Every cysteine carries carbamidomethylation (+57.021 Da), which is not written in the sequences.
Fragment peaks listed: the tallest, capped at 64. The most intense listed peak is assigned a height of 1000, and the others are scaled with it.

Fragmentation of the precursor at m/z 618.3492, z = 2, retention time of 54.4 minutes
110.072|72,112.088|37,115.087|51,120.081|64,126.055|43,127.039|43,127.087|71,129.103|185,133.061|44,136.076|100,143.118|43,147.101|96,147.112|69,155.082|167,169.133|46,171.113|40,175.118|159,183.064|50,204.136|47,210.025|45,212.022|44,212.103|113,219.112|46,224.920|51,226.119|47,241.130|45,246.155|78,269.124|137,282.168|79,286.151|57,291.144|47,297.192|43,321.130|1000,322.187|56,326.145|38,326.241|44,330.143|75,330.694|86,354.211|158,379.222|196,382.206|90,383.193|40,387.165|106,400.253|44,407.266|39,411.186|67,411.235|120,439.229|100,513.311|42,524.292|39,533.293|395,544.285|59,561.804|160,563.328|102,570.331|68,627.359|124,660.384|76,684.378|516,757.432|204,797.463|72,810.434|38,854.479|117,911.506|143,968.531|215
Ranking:
- LGPGGGLGGGPAVAR [0.99]
Mods: none
Formula: C53H90N18O16
Calculated monoisotopic mass: 1234.6782 Da
Mass error: +4.6 ppm
Bond coverage: 12 of 14
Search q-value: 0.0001
Species: Chlamydomonas reinhardtii
Precursor neutral mass: 1234.684 Da
Matched peaks: y8 (684.38), y13(2+) (533.29), y12 (968.53), y14(2+) (561.80), y1 (175.12), a5 (354.21), y11 (911.51), int(GPGG) (269.12), y7 (627.36), a6 (411.24), y10 (854.48), int(GPG) (212.10), b6 (439.23), b5 (382.21), y2 (246.16), y9 (797.46), y6 (570.33), int(GPA) (226.12), a2 (143.12), y5 (513.31), b2 (171.11), imm(R-NH3) (112.09)

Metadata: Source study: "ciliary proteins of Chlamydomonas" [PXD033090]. The biological source of the sample is Chlamydomonas reinhardtii. Sample details: strain: 21gr (CC-1690, mt+); genotype: wild type; material: cilia. Proteolysis: trypsin. Spectra were recorded on Q Exactive HF using HCD fragmentation.